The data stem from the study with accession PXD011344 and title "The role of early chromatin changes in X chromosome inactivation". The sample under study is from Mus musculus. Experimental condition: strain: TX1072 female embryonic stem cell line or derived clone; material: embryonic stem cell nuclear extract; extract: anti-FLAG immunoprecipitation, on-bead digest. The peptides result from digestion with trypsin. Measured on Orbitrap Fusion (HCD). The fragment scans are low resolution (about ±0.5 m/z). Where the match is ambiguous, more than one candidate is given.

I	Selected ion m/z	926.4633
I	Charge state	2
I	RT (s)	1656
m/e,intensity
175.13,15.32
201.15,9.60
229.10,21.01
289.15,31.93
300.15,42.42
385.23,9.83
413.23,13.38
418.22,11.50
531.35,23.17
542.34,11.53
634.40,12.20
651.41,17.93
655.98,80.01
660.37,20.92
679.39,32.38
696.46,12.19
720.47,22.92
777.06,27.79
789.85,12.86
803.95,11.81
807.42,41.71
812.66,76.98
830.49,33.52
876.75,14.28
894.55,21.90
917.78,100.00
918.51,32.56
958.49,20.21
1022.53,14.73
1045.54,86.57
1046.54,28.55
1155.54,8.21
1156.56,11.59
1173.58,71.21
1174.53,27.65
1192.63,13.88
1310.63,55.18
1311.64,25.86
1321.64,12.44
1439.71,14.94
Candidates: {"VEALEHQSQGLELENR": "secure"}
Modified residues: none | Molecular formula: C77H126N24O29 | Monoisotopic mass: 1850.9123 Da | Bonds covered: 13 of 15 | Protein match: Protein Daple (Ccdc88c, Q6VGS5) | Position in protein: 658-673 | Neutral mass: 1850.912 Da | Residues the ladder does not order: V1-E2, G10-L11
Ions assigned: {"precursor-H2O++": 917.78, "y9": 1045.54, "y11++": 655.98, "y14++": 812.66, "y10": 1173.58, "y11": 1310.63, "b3": 300.15, "b7": 807.42, "y7": 830.49, "b6": 679.39, "y2": 289.15, "y9 iso1": 1046.54, "y13++": 777.06, "y10 iso1": 1174.53, "y11 iso1": 1311.64, "y4": 531.35, "y12++": 720.47, "b8": 894.55, "b2": 229.10, "y5": 660.37, "y8": 958.49, "a6": 651.41, "y1": 175.13, "y12": 1439.71, "b9": 1022.53, "b11": 1192.63, "b4": 413.23, "b12": 1321.64, "y10-NH3": 1156.56, "b5": 542.34, "y3": 418.22, "a4": 385.23, "a2": 201.15, "y10-H2O": 1155.54}